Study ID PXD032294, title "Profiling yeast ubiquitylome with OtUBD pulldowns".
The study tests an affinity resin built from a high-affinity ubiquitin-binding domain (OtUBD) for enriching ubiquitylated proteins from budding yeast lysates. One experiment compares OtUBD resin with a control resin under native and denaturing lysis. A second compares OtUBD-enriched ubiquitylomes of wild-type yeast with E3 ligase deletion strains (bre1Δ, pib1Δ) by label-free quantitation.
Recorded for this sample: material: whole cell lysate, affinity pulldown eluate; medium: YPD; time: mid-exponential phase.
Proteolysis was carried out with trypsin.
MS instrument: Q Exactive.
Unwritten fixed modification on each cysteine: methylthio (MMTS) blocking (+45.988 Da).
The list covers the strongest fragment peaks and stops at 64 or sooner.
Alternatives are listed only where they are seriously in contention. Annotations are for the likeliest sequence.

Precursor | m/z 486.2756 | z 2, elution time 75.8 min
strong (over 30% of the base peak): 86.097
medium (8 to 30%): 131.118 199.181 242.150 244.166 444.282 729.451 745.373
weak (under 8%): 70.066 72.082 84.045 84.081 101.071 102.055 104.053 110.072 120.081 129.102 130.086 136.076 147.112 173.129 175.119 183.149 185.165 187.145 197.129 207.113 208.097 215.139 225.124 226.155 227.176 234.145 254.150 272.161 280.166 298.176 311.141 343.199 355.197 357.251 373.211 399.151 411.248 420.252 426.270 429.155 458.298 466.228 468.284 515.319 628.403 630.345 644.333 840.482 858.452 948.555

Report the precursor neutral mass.
Take the m/z, subtract 1.00728, multiply what remains by 2, and you get 970.537 Da.

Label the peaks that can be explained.
m/z 147.112: y1 +K
m/z 234.145: y2 +S
m/z 444.282: y4 +PL
m/z 630.345: y6 +AD
m/z 745.373: y7 +D
m/z 858.452: y8 +L
m/z 227.176: b2 +IL
m/z 129.102: y1-H2O
m/z 130.086: y1-NH3
m/z 426.270: y4-H2O
m/z 199.181: a2
m/z 280.166: int(PLS-H2O)
m/z 298.176: int(PLS)
m/z 399.151: int(DADP)
m/z 70.066: immonium P
m/z 84.081: immonium K-NH3
m/z 86.097: immonium L/I

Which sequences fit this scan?
ILDADPLSK
Chance of being right: 0.98

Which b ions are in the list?
b2.

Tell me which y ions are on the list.
y1, y2, y4, y6, y7 and y8.